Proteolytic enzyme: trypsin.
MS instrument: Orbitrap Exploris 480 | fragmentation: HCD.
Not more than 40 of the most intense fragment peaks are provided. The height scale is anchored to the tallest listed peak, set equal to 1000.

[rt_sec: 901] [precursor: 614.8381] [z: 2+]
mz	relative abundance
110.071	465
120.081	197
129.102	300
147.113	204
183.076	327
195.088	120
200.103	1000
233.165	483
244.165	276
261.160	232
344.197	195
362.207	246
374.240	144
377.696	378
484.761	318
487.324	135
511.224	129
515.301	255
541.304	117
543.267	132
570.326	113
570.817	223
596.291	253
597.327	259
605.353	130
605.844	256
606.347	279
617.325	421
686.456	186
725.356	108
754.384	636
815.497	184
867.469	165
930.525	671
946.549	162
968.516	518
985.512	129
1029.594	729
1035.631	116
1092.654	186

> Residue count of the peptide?
Number of residues: 11.

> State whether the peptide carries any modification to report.
No modifications to list.

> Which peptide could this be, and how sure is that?
* FITIHSTANPK | near certain, 99%

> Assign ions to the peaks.
147.113 (y1), 244.165 (y2), 617.325 (y6), 754.384 (y7), 377.696 (y7++), 867.469 (y8), 968.516 (y9), 484.761 (y9++), 541.304 (y10++), 261.160 (b2), 362.207 (b3), 985.512 (b9), 129.102 (y1-H2O), 344.197 (b3-H2O), 233.165 (a2), 110.071 (imm(H)), 120.081 (imm(F))

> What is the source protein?
N-acetylmuramoyl-L-alanine amidase (Amuc_1211, B2URF1), residues 76 to 86; number of other genes with the same peptide: 1.

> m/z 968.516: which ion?
m/z 968.516, ion y9, the last 9 residues (TIHSTANPK), charge 1+.

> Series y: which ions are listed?
y1, y2, y6, y7, y8, y9 and y10.

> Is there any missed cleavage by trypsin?
Zero missed sites.